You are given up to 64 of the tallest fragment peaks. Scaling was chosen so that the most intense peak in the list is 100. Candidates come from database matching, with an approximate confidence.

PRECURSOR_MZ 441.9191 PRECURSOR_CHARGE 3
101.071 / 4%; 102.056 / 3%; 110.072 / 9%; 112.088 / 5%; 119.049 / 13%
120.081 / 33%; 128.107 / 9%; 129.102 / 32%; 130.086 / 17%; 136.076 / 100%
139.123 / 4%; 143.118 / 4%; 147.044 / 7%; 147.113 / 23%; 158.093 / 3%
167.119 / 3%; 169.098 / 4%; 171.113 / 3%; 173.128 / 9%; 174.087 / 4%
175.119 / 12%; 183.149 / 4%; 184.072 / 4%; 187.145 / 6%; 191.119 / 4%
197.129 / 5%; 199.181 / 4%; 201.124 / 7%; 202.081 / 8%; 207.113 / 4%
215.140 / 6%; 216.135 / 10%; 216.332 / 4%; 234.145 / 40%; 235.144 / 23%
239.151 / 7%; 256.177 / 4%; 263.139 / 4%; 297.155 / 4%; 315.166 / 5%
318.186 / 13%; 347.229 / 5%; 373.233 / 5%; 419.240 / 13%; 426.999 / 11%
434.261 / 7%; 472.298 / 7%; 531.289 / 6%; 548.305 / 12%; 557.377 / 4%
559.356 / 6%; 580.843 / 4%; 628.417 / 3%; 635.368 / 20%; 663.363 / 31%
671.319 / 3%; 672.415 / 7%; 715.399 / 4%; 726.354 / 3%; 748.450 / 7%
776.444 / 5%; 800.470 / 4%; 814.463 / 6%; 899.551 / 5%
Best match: YVRPFLNSISK
Posterior probability: 99%
Mods: none; Mass error: +0.6 ppm; Bonds covered: 9 of 10; Protein: 26S proteasome non-ATPase regulatory subunit 11 (PSMD11, O00231); Location: 72-82; Neutral mass: 1322.735 Da
Fragment assignments: 136.076: Y immonium, 234.145: y2+, 120.081: F immonium, 129.102: y1-H2O+, 663.363: b5+, 147.113: y1+, 235.144: a2+, 635.368: a5+, 130.086: y1-NH3+, 419.240: b3+, 548.305: y5+, 216.135: y2-H2O+, 173.128: int. SI-CO, 202.081: int. NS, 434.261: y4+, 748.450: a6+, 201.124: int. SI, 315.166: int. LNS, 776.444: b6+, 347.229: y3+, 112.088: R-NH3 immonium, 256.177: int. VR, 580.843: y10++, 174.087: int. NS-CO, 184.072: int. NS-H2O, 297.155: int. LNS-H2O, 263.139: b2+

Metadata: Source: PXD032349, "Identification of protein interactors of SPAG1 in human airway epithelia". Organism: Homo sapiens. Proteolysis: trypsin. Spectra were acquired by HCD fragmentation; the instrument was Q Exactive HF.